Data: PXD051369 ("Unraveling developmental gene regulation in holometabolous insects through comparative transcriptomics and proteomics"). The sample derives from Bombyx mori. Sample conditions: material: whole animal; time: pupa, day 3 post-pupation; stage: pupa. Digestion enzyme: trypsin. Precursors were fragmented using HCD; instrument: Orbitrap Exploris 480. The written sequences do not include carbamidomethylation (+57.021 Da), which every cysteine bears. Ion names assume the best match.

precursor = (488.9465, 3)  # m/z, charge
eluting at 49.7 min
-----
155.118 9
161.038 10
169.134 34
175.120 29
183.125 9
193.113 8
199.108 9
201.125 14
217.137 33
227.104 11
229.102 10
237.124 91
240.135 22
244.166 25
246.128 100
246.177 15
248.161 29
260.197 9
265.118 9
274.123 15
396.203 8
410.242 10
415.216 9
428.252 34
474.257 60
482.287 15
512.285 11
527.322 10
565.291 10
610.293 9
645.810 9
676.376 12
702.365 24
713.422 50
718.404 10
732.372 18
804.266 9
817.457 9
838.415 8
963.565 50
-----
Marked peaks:
- 512.29: y4
- 963.57: y8
- 482.29: y8 2+
- 676.38: y11 2+ +MEK
- 217.14: a2
Suggested sequence: IMEKPQLLHEVK
Reliability: 0.90
Calculated monoisotopic mass: 1463.8170 Da; Backbone bonds with an ion: 3 of 11; Measured neutral mass: 1463.818 Da; Order not fixed by the main ion series: M2-K4, P5-L8, H9-K12